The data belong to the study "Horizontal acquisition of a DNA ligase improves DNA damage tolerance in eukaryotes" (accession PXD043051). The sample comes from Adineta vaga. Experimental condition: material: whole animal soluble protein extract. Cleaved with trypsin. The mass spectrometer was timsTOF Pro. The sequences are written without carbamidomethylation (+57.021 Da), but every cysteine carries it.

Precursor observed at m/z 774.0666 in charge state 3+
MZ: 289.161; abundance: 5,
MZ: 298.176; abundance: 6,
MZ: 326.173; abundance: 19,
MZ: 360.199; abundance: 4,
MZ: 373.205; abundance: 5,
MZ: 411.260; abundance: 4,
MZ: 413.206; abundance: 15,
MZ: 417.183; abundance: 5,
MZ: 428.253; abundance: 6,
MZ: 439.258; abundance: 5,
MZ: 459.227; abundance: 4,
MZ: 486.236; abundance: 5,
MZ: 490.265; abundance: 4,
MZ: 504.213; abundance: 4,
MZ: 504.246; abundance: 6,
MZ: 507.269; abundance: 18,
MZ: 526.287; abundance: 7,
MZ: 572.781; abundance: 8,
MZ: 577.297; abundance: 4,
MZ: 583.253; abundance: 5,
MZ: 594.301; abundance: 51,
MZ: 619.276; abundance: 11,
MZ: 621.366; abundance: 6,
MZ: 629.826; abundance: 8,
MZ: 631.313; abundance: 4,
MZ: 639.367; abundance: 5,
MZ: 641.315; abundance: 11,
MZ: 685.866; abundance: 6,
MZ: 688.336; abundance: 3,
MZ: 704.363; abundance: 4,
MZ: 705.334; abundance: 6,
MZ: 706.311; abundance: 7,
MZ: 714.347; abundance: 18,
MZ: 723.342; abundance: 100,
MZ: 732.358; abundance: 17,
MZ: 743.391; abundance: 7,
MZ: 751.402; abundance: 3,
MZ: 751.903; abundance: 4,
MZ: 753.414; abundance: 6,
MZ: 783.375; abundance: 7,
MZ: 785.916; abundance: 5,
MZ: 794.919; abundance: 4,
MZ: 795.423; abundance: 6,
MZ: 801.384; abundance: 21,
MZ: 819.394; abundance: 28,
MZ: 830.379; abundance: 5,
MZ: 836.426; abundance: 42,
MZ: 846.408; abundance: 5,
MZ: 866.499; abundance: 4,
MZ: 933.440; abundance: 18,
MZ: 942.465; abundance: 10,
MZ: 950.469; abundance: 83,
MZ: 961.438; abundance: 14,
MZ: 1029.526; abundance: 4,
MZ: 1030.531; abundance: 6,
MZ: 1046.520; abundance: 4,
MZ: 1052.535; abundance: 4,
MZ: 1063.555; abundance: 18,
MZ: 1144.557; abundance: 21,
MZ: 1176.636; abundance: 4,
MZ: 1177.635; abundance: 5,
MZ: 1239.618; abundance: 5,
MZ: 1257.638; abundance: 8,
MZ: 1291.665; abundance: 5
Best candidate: TTIGMDISPIDLINIESFANR (prob. 99%)
Modifications: none
Chemical formula: C101H166N26O34S
Precursor mass error: -0.0 ppm
Share of listed intensity explained: 80%
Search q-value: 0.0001
Measured neutral mass: 2319.178 Da
Order taken from the database: T1-G4, P9-I10, N20-R21
Fragment matches: 289.161 [y2] | 298.176 [b3-18] | 326.173 [int(PID)] | 360.199 [y3] | 373.205 [b4] | 411.260 [int(ISPI)] | 413.206 [int(DISP)] | 417.183 [int(IGMD)] | 439.258 [int(PIDL)] | 486.236 [b5-18] | 504.246 [b5] | 507.269 [y4] | 594.301 [y5] | 619.276 [b6] | 704.363 [a7] | 705.334 [y6-18] | 706.311 [y6-17] | 714.347 [b7-18] | 723.342 [y6] | 732.358 [b7] | 751.402 [y13(2+)] | 751.903 [y13(2+) M+1] | 785.916 [y14-18(2+)] | 794.919 [y14(2+)] | 795.423 [y14(2+) M+1] | 801.384 [b8-18] | 819.394 [b8] | 836.426 [y7] | 933.440 [y8-17] | 950.469 [y8] | 1029.526 [b10] | 1046.520 [y9-17] | 1063.555 [y9] | 1144.557 [b11] | 1176.636 [y10] | 1177.635 [y10 M+1] | 1239.618 [b12-18] | 1257.638 [b12] | 1291.665 [y11]